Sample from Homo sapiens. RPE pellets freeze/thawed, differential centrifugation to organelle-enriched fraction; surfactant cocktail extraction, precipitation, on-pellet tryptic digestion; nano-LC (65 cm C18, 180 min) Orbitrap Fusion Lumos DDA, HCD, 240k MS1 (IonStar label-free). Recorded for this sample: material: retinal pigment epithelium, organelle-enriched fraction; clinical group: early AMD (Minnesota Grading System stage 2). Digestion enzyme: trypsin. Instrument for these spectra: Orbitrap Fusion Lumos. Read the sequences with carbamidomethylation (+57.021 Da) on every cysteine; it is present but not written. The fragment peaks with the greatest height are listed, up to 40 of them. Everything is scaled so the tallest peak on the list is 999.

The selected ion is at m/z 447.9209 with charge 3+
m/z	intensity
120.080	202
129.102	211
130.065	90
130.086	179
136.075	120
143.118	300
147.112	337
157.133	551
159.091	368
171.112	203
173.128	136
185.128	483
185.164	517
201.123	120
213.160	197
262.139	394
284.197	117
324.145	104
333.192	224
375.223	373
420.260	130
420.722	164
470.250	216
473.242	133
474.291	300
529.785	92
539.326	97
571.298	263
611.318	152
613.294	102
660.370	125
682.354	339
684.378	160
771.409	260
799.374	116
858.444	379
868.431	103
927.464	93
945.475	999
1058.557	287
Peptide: LAVLSSSLTHWK [confident, 99%]
Molecular formula: C62H100N16O17 | Calculated monoisotopic mass: 1340.7452 Da | Precursor mass error: -3.2 ppm | Explained intensity: 73% | Precursor neutral mass: 1340.741 Da | Residues the ladder does not order: L1-A2
Fragment ions: {"129.102": "y1-H2O+", "130.086": "y1-NH3+", "143.118": "AV-CO internal", "147.112": "y1+", "157.133": "a2+", "159.091": "imm. W", "171.112": "AV internal", "173.128": "LS-CO internal", "185.128": "b2+", "185.164": "VL-CO internal", "201.123": "LS internal", "213.160": "VL internal", "284.197": "b3+", "324.145": "HW internal", "333.192": "y2+", "420.722": "y7-H2O++", "470.250": "y3+", "473.242": "y8++", "529.785": "y9++", "571.298": "y4+", "684.378": "y5+", "771.409": "y6+", "858.444": "y7+", "927.464": "y8-H2O+", "945.475": "y8+", "1058.557": "y9+"}